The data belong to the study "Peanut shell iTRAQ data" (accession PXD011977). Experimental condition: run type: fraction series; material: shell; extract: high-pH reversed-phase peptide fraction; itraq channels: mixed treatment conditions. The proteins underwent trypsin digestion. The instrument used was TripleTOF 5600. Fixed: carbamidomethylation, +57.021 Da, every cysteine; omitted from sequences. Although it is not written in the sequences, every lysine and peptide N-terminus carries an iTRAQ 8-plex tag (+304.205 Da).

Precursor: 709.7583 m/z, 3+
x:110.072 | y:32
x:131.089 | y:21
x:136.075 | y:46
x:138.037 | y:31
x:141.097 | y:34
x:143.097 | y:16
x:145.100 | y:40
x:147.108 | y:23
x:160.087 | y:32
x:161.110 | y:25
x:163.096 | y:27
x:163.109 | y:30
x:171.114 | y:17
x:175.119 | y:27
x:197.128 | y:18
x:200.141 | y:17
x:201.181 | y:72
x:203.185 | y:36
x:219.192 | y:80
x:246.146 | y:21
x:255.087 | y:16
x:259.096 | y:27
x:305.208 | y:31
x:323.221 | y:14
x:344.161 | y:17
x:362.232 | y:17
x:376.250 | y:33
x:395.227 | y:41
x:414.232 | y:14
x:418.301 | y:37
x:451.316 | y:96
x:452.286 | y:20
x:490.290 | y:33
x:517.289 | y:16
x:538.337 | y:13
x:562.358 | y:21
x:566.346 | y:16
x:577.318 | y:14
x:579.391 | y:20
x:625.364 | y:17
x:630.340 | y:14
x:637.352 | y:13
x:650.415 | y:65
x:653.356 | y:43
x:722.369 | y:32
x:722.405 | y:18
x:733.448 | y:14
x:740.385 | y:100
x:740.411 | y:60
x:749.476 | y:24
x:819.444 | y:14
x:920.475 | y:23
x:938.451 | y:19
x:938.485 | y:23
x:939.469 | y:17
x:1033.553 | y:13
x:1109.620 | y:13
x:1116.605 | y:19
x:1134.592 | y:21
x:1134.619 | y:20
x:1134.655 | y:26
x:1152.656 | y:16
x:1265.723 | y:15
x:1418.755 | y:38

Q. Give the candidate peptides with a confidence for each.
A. ANYSPTITLIVAQK
Confidence in the match: secure

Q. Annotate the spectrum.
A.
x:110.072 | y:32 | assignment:unassigned
x:131.089 | y:21 | assignment:unassigned
x:136.075 | y:46 | assignment:imm Y
x:138.037 | y:31 | assignment:unassigned
x:141.097 | y:34 | assignment:unassigned
x:143.097 | y:16 | assignment:unassigned
x:145.100 | y:40 | assignment:unassigned
x:147.108 | y:23 | assignment:unassigned
x:160.087 | y:32 | assignment:unassigned
x:161.110 | y:25 | assignment:unassigned
x:163.096 | y:27 | assignment:unassigned
x:163.109 | y:30 | assignment:unassigned
x:171.114 | y:17 | assignment:unassigned
x:175.119 | y:27 | assignment:unassigned
x:197.128 | y:18 | assignment:unassigned
x:200.141 | y:17 | assignment:unassigned
x:201.181 | y:72 | assignment:unassigned
x:203.185 | y:36 | assignment:unassigned
x:219.192 | y:80 | assignment:unassigned
x:246.146 | y:21 | assignment:unassigned
x:255.087 | y:16 | assignment:unassigned
x:259.096 | y:27 | assignment:unassigned
x:305.208 | y:31 | assignment:unassigned
x:323.221 | y:14 | assignment:unassigned
x:344.161 | y:17 | assignment:unassigned
x:362.232 | y:17 | assignment:unassigned
x:376.250 | y:33 | assignment:b1
x:395.227 | y:41 | assignment:unassigned
x:414.232 | y:14 | assignment:unassigned
x:418.301 | y:37 | assignment:unassigned
x:451.316 | y:96 | assignment:y1
x:452.286 | y:20 | assignment:unassigned
x:490.290 | y:33 | assignment:b2
x:517.289 | y:16 | assignment:unassigned
x:538.337 | y:13 | assignment:unassigned
x:562.358 | y:21 | assignment:y2-17
x:566.346 | y:16 | assignment:unassigned
x:577.318 | y:14 | assignment:unassigned
x:579.391 | y:20 | assignment:unassigned
x:625.364 | y:17 | assignment:a3
x:630.340 | y:14 | assignment:unassigned
x:637.352 | y:13 | assignment:unassigned
x:650.415 | y:65 | assignment:y3
x:653.356 | y:43 | assignment:b3
x:722.369 | y:32 | assignment:b4-18
x:722.405 | y:18 | assignment:unassigned
x:733.448 | y:14 | assignment:unassigned
x:740.385 | y:100 | assignment:b4
x:740.411 | y:60 | assignment:unassigned
x:749.476 | y:24 | assignment:y4
x:819.444 | y:14 | assignment:unassigned
x:920.475 | y:23 | assignment:b6-18
x:938.451 | y:19 | assignment:unassigned
x:938.485 | y:23 | assignment:b6
x:939.469 | y:17 | assignment:unassigned
x:1033.553 | y:13 | assignment:b7-18
x:1109.620 | y:13 | assignment:unassigned
x:1116.605 | y:19 | assignment:unassigned
x:1134.592 | y:21 | assignment:unassigned
x:1134.619 | y:20 | assignment:b8-18
x:1134.655 | y:26 | assignment:unassigned
x:1152.656 | y:16 | assignment:unassigned
x:1265.723 | y:15 | assignment:b9
x:1418.755 | y:38 | assignment:unassigned

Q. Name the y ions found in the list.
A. y1, y3 and y4.

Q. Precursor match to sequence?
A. Calculated m/z: 709.7593; error: -1.4 ppm.

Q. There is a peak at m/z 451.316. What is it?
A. At m/z 451.316 the ion is y1, which denotes the last residue (K), charge 1+.